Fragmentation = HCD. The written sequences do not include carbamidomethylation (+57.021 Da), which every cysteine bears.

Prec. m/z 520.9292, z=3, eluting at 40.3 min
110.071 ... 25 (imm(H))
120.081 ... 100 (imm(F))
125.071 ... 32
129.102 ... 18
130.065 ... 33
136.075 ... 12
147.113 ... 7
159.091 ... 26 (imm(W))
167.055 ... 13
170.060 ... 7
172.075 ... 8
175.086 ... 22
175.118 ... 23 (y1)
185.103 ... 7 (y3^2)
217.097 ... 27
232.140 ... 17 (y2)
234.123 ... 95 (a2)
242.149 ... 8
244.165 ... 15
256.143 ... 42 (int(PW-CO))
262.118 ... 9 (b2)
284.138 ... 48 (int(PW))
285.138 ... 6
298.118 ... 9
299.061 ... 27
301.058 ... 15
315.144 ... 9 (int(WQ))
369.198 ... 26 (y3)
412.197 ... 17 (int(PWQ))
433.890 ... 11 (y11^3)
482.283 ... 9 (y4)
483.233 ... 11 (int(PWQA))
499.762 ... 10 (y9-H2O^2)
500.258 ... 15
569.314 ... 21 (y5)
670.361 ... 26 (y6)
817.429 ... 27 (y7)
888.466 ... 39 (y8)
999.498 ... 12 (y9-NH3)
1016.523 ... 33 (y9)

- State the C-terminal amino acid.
  R = arginine.

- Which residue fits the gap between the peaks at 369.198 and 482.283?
  The gap is 113.085, which matches leucine or isoleucine (L/I), residue mass 113.084.

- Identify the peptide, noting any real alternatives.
  1. NFPWQAFTSIHGR (confident)